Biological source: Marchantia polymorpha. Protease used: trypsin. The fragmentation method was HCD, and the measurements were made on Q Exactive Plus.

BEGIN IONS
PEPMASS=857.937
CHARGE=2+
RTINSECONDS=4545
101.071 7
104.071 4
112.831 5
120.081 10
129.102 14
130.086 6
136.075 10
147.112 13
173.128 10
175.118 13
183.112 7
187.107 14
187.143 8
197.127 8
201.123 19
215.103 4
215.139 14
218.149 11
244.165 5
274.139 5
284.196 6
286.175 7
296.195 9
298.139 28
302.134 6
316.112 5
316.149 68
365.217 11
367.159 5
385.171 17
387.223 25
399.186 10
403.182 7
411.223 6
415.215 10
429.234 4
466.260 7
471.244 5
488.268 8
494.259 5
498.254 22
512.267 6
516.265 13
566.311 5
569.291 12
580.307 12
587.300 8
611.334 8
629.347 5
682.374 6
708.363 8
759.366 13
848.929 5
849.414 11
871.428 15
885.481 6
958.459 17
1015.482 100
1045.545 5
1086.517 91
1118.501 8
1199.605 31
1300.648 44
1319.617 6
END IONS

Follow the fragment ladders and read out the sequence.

The neutral mass of the precursor (m/z 857.937, 2+) is 1713.859 Da.

The y series is read from the C-terminus and starts from water plus a proton (19.018):
y1 147.112: +128.094 = K
y2 218.149: +71.037 = A
y3 365.217: +147.068 = F
y4 466.260: +101.043 = T
y5 580.307: +114.047 = N
y6 708.363: +128.056 = Q
y7 871.428: +163.065 = Y
y8 958.459: +87.031 = S
y9 1015.482: +57.023 = G
y10 1086.517: +71.035 = A
y11 1199.605: +113.088 = L/I
y12 1300.648: +101.043 = T
End of the y ladder to MH+: 414.22 = a gap of unknown composition

We read the b series from the N-terminus, starting from a proton (1.007):
b2 201.123: +200.116 = possibly L/I + S, or T + V
b3 316.149: +115.026 = D
b4 415.215: +99.066 = V
b5 516.265: +101.050 = T
b6 629.347: +113.082 = L/I

Reading, N- to C-terminus: <200.116>DVTLAGSYQNTFAK (unresolved stretches are given as masses). L stands for leucine or isoleucine, which have the same mass.

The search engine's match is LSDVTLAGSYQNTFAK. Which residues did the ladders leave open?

200.116 Da is LS, whose residues add up to 200.116.
Calculated mass 1713.857 Da; observed 1713.859 Da.

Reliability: high
Peaks accounted for: 101.071 [Imm-Q] | 120.081 [Imm-F] | 129.102 [y1-H2O] | 130.086 [y1-NH3] | 136.075 [Imm-Y] | 147.112 [y1] | 173.128 [a2] | 183.112 [b2-H2O] | 187.107 [DV-CO internal] | 187.143 [TL-CO internal] | 197.127 [TL-H2O internal] | 201.123 [b2] | 215.103 [DV internal] | 215.139 [TL internal] | 218.149 [y2] | 286.175 [TLA internal] | 298.139 [b3-H2O] | 302.134 [SDV internal] | 316.149 [b3] | 365.217 [y3] | 387.223 [a4] | 403.182 [SDVT internal] | 415.215 [b4] | 429.234 [DVTL internal] | 466.260 [y4] | 488.268 [a5] | 498.254 [b5-H2O] | 516.265 [b5] | 580.307 [y5] | 611.334 [b6-H2O] | 629.347 [b6] | 682.374 [b7-H2O] | 708.363 [y6] | 848.929 [parent-H2O 2+] | 849.414 [parent-NH3 2+] | 871.428 [y7] | 958.459 [y8] | 1015.482 [y9] | 1086.517 [y10] | 1199.605 [y11] | 1300.648 [y12]